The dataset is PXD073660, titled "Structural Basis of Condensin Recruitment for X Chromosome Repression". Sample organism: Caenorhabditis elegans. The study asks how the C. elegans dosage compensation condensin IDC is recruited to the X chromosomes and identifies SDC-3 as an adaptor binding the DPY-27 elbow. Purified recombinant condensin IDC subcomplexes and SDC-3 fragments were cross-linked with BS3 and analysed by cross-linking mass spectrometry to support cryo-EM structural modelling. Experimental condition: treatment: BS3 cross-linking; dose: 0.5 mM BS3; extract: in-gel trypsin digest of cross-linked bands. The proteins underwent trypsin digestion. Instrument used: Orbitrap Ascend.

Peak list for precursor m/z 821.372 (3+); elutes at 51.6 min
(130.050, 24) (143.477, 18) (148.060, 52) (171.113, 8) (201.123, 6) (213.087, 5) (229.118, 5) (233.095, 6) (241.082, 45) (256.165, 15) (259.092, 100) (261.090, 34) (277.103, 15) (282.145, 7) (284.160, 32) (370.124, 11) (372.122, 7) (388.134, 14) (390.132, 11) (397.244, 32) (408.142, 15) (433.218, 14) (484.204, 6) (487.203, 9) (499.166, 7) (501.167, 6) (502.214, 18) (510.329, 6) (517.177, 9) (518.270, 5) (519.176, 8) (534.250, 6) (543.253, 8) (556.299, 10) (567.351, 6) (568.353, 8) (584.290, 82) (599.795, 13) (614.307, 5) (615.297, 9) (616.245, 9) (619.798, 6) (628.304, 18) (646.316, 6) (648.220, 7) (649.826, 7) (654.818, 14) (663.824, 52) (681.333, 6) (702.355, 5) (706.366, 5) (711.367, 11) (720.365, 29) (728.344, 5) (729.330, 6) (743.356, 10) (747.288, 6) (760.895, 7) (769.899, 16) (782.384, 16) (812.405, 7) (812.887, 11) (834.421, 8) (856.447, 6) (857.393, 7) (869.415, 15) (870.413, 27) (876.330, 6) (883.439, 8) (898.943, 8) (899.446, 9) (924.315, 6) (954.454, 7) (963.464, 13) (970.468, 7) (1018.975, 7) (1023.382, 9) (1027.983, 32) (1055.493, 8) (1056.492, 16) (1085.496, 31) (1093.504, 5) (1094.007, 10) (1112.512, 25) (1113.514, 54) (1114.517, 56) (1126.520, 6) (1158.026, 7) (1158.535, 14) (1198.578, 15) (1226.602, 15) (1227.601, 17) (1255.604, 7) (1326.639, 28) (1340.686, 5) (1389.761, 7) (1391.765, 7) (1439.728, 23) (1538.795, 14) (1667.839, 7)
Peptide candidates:
* GRGAGGQPTTSDLGAIVEEEEMEE [0.99]
Mods: none | Explained intensity: 62% | Cleavages seen: 16 of 23 | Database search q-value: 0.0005 | Protein match: Condensin complex subunit dpy-26 (dpy-26, G5EGE9) | Organism: Caenorhabditis elegans | Precursor neutral mass: 2461.094 Da | Residues the ladder does not order: G1-Q7, P8-T9
Peak assignments: 130.050 (y1-H2O) | 148.060 (y1) | 171.113 (internal LG) | 201.123 (internal DL-CO) | 229.118 (internal DL) | 233.095 (internal EM-CO) | 259.092 (y2-H2O) | 261.090 (internal EM) | 277.103 (y2) | 370.124 (internal EEE-H2O) | 388.134 (internal EEE) | 390.132 (y3-H2O) | 408.142 (y3) | 433.218 (b10-H2O++) | 487.203 (internal VEEE) | 502.214 (internal PTTSD) | 517.177 (internal EEEE) | 519.176 (y4-H2O) | 534.250 (b12-H2O++) | 543.253 (b12++) | 556.299 (a7) | 584.290 (b7) | 599.795 (b13++) | 615.297 (internal PTTSDL) | 628.304 (b14++) | 648.220 (y5-H2O) | 654.818 (b15-H2O++) | 663.824 (b15++) | 720.365 (b16++) | 760.895 (b17-H2O++) | 769.899 (b17++) | 782.384 (b9) | 834.421 (b18++) | 883.439 (b10) | 898.943 (b19++) | 899.446 (b19++ M+1) | 924.315 (y7) | 954.454 (b20-H2O++) | 963.464 (b20++) | 970.468 (b11) | 1018.975 (b21-H2O++) | 1023.382 (y8) | 1027.983 (b21++) | 1085.496 (b12) | 1093.504 (b22++) | 1094.007 (b22++ M+1) | 1158.026 (b23++) | 1158.535 (b23++ M+1) | 1198.578 (b13) | 1227.601 (a14) | 1255.604 (b14) | 1326.639 (b15) | 1439.728 (b16) | 1538.795 (b17) | 1667.839 (b18)